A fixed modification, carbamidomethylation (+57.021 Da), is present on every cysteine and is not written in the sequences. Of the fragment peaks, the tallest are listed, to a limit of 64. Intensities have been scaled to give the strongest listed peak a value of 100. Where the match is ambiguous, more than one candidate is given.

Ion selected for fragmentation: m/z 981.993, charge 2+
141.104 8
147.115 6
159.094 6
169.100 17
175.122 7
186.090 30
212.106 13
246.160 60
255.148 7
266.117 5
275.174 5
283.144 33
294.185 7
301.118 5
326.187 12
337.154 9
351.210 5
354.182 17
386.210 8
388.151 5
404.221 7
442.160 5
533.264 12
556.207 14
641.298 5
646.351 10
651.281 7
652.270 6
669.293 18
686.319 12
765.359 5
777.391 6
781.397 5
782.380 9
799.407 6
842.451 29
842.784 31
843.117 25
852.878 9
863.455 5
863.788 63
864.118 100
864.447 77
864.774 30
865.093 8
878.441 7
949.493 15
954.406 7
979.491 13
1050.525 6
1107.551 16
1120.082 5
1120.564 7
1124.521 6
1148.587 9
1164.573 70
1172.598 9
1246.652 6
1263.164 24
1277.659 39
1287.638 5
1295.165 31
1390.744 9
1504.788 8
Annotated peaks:
- y1 +K, 147.115
- y2 +Q, 275.174
- y3 +E, 404.221
- y4 +E, 533.264
- y5 +L, 646.351
- y6 +M, 777.391
- y7 +T, 878.441
- y8 +T, 979.491
- y9 +A, 1050.525
- y10 +G, 1107.551
- y11 +G, 1164.573
- y12 +L, 1277.659
- y13 +L, 1390.744
- y14 +N, 1504.788
- b4, 388.151
- b7 +ANL, 686.319
- b8 +L, 799.407
- y3-H2O, 386.210
- b5-NH3, 442.160
- b6-NH3, 556.207
- b7-NH3, 669.293
- b8-H2O, 781.397
- b8-NH3, 782.380
- internal-GGA, 186.090
- internal-NDA, 301.118
Interpretation: GTNDANLLGGATTMLEEQK
Certainty: confident
Competing matches: -
Modifications: none
Theoretical neutral mass: 1961.9364 Da
Neutral mass: 1961.971 Da
Order not fixed by the main ion series: G1-D4

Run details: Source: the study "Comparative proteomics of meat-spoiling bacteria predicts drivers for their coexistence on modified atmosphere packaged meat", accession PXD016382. Conditions of this sample: material: bacterial cells; medium: meat simulation medium; time: exponential growth phase. Digestion was done with trypsin. Mass spectrometer Q Exactive HF-X, fragmentation HCD.